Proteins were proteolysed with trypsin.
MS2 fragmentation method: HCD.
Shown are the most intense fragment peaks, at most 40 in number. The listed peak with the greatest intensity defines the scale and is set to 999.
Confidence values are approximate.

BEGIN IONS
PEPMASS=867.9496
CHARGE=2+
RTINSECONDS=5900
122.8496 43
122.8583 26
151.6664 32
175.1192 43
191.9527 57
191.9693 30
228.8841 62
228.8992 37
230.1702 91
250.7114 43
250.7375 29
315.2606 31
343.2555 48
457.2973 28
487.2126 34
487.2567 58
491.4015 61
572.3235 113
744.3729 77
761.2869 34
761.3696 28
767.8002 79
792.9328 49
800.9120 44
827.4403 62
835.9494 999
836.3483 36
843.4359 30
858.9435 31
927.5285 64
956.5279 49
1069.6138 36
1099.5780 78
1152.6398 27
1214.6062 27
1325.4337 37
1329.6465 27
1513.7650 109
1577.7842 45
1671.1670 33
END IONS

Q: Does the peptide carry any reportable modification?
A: Yes, it carries a TMT 6/10/11-plex tag on the N-terminus and oxidation on M9.

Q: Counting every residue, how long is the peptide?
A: Residues: 13.

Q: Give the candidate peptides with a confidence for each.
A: [TMT6plex]-LNDGDVLLM[Oxidation]ENTR 99%

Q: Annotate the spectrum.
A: 175.12 y1; 230.17 whole tag; 315.26 a1; 343.26 b1; 457.30 b2; 487.26 y8-H2O++; 572.32 b3; 744.37 b5; 761.37 y6-H2O; 835.95 p-CH4SO++; 843.44 b6; 858.94 p-H2O++; 927.53 y8-CH4SO; 956.53 b7; 1069.61 b8; 1099.58 y10-CH4SO; 1152.64 b9-CH4SO; 1214.61 y11-CH4SO

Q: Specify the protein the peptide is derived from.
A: Phosphoglycerate kinase (pgk, A0A0E3D3P6), residues 107 to 119.